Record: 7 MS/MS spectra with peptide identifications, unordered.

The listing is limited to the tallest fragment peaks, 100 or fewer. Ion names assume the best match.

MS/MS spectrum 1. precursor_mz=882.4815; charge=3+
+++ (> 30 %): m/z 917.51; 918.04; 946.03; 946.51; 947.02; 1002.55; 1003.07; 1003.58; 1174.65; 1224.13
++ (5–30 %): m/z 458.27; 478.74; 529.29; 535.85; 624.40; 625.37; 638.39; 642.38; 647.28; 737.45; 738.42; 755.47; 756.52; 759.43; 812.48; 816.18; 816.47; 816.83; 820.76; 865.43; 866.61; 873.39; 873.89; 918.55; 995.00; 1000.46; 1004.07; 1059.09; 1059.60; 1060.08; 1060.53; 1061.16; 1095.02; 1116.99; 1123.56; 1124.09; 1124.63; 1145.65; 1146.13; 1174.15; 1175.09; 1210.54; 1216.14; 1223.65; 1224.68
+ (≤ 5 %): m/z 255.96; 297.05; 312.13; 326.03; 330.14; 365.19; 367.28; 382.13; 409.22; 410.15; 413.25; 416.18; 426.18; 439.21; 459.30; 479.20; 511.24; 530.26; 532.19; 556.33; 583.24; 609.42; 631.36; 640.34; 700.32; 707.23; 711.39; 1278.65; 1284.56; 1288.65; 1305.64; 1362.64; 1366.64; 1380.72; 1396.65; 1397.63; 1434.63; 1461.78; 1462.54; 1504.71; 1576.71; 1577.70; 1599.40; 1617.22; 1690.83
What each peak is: [(458.27, "y(4)"), (478.74, "y(8)(2+)"), (1396.65, "y(12)"), (917.51, "y(16)(2+)"), (946.03, "y(17)(2+) +G"), (1002.55, "y(18)(2+) +I"), (1059.09, "y(19)(2+) +L"), (1124.09, "y(20)(2+) +E"), (1174.15, "y(21)(2+) +T"), (1224.13, "y(22)(2+) +V"), (816.18, "y(22)(3+)"), (529.29, "b(5)"), (642.38, "b(6) +L"), (755.47, "b(7) +I"), (1461.78, "b(14)"), (1576.71, "b(15) +D"), (1095.02, "b(20)(2+)"), (556.33, "y(5)-NH3"), (382.13, "b(4)-H2O"), (511.24, "b(5)-H2O"), (624.40, "b(6)-H2O"), (737.45, "b(7)-H2O"), (812.48, "b(8) or y(14)(2+)"), (459.30, "y(4) iso1"), (530.26, "b(5) iso1"), (756.52, "b(7) iso1"), (1397.63, "y(12) iso1"), (1577.70, "b(15) iso1")]
Rank 1: AQVTELIGPIARPDDIHFVDTLPK (99%)
Share of listed intensity explained: 35%

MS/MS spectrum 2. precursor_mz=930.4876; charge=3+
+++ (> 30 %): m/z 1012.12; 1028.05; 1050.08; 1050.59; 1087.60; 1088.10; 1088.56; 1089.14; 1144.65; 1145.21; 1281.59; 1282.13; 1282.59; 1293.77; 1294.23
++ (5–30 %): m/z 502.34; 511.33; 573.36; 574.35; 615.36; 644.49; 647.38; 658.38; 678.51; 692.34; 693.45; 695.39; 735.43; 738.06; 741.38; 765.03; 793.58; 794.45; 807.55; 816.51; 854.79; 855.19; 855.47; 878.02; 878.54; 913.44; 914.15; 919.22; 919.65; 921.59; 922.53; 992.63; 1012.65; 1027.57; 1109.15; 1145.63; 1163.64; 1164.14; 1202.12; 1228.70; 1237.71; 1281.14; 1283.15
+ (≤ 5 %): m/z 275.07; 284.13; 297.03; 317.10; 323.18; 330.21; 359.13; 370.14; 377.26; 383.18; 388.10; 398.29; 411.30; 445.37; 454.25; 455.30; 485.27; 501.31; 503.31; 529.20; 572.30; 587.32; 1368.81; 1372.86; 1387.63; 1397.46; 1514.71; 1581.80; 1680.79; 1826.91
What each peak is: [(317.10, "y(3) +LGK"), (445.37, "y(4) +Q"), (502.34, "y(5) +G"), (573.36, "y(6) +A"), (644.49, "y(7) +A"), (807.55, "y(8) +Y"), (695.39, "y(13)(2+)"), (765.03, "b(14)(2+)"), (878.02, "b(16)(2+) +LL"), (1109.15, "b(20)(2+)"), (1144.65, "b(21)(2+) +A"), (1293.77, "b(24)(2+) +GQL"), (1164.14, "b(22)-H2O(2+)"), (1027.57, "a(10)"), (503.31, "y(5) iso1")]
Rank 1: RPQDISVTASDMVQLLLDYAAGQLGK (90%)
Share of listed intensity explained: 15%

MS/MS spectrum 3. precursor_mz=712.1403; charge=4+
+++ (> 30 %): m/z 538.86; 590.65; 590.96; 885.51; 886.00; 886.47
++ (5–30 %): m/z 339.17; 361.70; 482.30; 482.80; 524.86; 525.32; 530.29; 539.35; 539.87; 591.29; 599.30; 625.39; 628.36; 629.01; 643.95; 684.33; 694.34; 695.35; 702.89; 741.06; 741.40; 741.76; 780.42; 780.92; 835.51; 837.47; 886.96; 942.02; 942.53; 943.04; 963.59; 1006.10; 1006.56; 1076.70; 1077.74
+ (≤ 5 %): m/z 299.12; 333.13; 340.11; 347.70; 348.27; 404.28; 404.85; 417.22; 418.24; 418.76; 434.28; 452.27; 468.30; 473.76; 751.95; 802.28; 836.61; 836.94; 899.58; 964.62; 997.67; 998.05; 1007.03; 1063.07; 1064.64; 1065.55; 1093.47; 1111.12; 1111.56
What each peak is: [(751.95, "y(13)(2+)"), (780.42, "y(14)(2+) +G"), (836.94, "y(15)(2+) +I"), (885.51, "y(16)(2+) +P"), (590.65, "y(16)(3+)"), (942.02, "y(17)(2+) +L"), (1006.10, "y(18)(2+) +Q"), (1111.12, "y(20)(2+) +PI"), (741.40, "y(20)(3+)"), (625.39, "b(6)"), (835.51, "b(8) +PI"), (963.59, "b(9) +Q"), (482.30, "b(9)(2+)"), (1076.70, "b(10) +L"), (538.86, "b(10)(2+)"), (643.95, "b(12)(2+) +PI"), (836.61, "b(8) iso1"), (964.62, "b(9) iso1"), (1077.74, "b(10) iso1")]
Rank 1: LRGNALPIQLPIGAEDQFHGVIDLMK (90%)
Share of listed intensity explained: 43%

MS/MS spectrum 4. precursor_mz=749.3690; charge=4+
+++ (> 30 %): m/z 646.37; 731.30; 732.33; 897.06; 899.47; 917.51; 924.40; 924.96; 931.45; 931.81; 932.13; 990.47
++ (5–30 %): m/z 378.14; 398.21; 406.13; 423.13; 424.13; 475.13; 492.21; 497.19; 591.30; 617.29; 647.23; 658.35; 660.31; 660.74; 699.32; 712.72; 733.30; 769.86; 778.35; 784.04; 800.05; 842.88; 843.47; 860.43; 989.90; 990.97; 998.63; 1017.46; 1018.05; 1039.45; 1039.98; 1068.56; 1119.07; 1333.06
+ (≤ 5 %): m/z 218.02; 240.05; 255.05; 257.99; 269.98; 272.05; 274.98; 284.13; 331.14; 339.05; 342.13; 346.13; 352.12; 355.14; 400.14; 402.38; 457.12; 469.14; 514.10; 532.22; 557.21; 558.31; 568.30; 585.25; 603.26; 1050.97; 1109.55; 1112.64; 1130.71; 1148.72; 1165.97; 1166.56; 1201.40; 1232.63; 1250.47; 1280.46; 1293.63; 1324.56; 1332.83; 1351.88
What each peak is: [(218.02, "y(2) +AK"), (402.38, "y(4) +AI"), (646.37, "y(6) +DE"), (860.43, "y(8) +TI"), (917.51, "y(9) +G"), (284.13, "b(3) +AIV"), (398.21, "b(4) +N"), (1112.64, "b(10)"), (769.86, "b(14)(2+)"), (842.88, "b(15)(2+) +F"), (924.40, "b(16)(2+) +Y"), (1039.98, "b(18)(2+) +MV"), (899.47, "y(9)-H2O"), (1293.63, "y(12)-NH3"), (647.23, "y(6) iso1")]
Rank 1: AIVNGEYDHLPEQAFYMVGTIDEAIAK (99%)
Share of listed intensity explained: 22%

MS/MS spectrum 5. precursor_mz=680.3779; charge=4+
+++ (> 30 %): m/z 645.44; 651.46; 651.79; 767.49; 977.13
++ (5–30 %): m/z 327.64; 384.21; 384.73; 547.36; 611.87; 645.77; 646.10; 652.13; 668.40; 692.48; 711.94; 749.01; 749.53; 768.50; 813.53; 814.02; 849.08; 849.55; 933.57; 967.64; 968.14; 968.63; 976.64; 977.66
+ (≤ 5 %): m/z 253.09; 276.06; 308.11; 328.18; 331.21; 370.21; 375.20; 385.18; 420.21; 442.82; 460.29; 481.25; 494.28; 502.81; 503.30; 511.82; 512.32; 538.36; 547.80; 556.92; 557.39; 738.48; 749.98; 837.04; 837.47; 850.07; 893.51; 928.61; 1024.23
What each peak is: [(692.48, "y(13)(2+)"), (749.01, "y(14)(2+) +L"), (813.53, "y(15)(2+) +E"), (976.64, "y(19)(2+)"), (651.79, "y(19)(3+)"), (460.29, "b(4)"), (557.39, "b(5) +P"), (327.64, "b(6)(2+) +P"), (767.49, "b(7) +L"), (511.82, "b(10)(2+) +PSA"), (547.36, "b(11)(2+) +A"), (611.87, "b(12)(2+) +E"), (711.94, "b(14)(2+) +LS"), (967.64, "y(19)-H2O(2+)"), (933.57, "b(9)-H2O"), (384.21, "b(7)(2+) or y(3)-H2O"), (668.40, "b(13)(2+) or y(6)-NH3"), (849.08, "y(16)(2+) or b(25)(3+)"), (768.50, "b(7) iso1")]
Rank 1: SRSEPPLPSAAELSAIVEQALGLARR (99%)
Share of listed intensity explained: 50%

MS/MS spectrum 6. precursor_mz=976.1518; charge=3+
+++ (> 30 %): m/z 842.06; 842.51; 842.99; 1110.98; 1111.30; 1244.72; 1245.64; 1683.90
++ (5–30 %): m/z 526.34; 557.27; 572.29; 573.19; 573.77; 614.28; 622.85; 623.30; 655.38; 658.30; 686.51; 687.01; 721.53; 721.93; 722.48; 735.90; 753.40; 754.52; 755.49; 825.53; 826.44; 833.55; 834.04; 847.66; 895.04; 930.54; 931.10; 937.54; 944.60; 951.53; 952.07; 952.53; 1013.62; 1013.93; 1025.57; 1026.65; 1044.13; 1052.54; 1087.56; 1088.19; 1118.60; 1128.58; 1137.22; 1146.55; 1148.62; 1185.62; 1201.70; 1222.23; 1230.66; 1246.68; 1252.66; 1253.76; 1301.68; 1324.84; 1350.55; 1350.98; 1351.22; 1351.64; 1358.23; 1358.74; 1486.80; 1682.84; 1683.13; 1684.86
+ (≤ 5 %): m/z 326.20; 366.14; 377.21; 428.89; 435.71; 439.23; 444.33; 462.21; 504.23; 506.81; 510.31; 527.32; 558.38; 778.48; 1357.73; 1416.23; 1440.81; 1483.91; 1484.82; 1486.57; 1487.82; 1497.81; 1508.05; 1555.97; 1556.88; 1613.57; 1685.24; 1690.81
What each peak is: [(326.20, "y(3) +LGH"), (439.23, "y(4) +I"), (526.34, "y(5) +S"), (655.38, "y(6) +E"), (754.52, "y(7) +V"), (825.53, "y(8) +A"), (1025.57, "y(10) +AE"), (1252.66, "y(12) +NL"), (1486.80, "y(14) +YA"), (1682.84, "y(16) +PV"), (842.06, "y(16)(2+)"), (1185.62, "y(23)(2+)"), (557.27, "b(6)"), (686.51, "b(7) +E"), (622.85, "b(13)(2+)"), (1440.81, "b(15) +PV"), (895.04, "b(18)(2+) +YAN"), (951.53, "b(19)(2+) +L"), (1357.73, "b(27)(2+)"), (1128.58, "b(12)-NH3"), (1244.72, "b(13) or b(25)(2+)"), (527.32, "y(5) iso1"), (558.38, "b(6) iso1"), (755.49, "y(7) iso1"), (826.44, "y(8) iso1"), (1026.65, "y(10) iso1"), (1487.82, "y(14) iso1")]
Rank 1: GQGARSEAEAMGVPVYANLAEAVESILGH (99%)
Share of listed intensity explained: 30%

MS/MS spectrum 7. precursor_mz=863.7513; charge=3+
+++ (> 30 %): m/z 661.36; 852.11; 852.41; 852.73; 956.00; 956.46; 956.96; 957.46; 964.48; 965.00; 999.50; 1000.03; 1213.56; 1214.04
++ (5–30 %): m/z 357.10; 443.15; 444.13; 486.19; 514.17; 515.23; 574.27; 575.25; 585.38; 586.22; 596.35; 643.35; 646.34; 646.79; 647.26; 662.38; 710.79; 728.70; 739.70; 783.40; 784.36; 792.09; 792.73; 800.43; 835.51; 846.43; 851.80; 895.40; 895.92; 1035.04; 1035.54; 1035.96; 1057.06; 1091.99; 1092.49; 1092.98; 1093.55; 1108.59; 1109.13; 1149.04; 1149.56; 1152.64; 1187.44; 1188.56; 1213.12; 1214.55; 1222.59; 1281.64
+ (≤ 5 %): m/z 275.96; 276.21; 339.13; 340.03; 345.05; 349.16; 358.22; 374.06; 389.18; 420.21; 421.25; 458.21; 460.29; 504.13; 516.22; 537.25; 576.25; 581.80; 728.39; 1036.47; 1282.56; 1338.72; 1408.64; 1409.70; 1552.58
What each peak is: [(276.21, "y(2) +EK"), (389.18, "y(3) +L"), (460.29, "y(4) +A"), (661.36, "y(6) +SN"), (581.80, "y(10)(2+)"), (646.79, "y(11)(2+) +E"), (895.40, "y(15)(2+)"), (999.50, "y(17)(2+) +AH"), (1035.04, "y(18)(2+) +A"), (1108.59, "y(19)(2+) +F"), (739.70, "y(19)(3+)"), (1187.44, "y(21)(2+) +GT"), (374.06, "b(4)"), (800.43, "b(8)"), (585.38, "b(11)(2+) +QQL"), (792.73, "b(14)(2+) +EER"), (965.00, "b(17)(2+) +VMD"), (443.15, "y(4)-NH3"), (357.10, "b(4)-NH3"), (575.25, "b(6)-NH3"), (1152.64, "b(11)-NH3"), (956.00, "b(17)-H2O(2+)"), (1091.99, "b(20)-H2O(2+)"), (1213.12, "b(22)-H2O(2+)"), (1149.04, "b(21)-NH3(2+) or b(21)-H2O(2+)"), (358.22, "b(4)-NH3 iso1"), (576.25, "b(6)-NH3 iso1"), (662.38, "y(6) iso1")]
Rank 1: QSGTFAAHQQLEERVMDSNALEK (99%)
Share of listed intensity explained: 31%

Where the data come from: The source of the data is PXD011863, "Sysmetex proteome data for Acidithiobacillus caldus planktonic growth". In terms of species, the sample is from Acidithiobacillus caldus. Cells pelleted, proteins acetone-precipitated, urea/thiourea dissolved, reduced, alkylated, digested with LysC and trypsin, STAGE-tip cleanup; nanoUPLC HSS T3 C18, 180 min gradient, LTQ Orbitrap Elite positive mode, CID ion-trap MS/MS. The digest was prepared with trypsin. MS used: LTQ Orbitrap Elite. The fragment scans are low resolution (about ±0.5 m/z).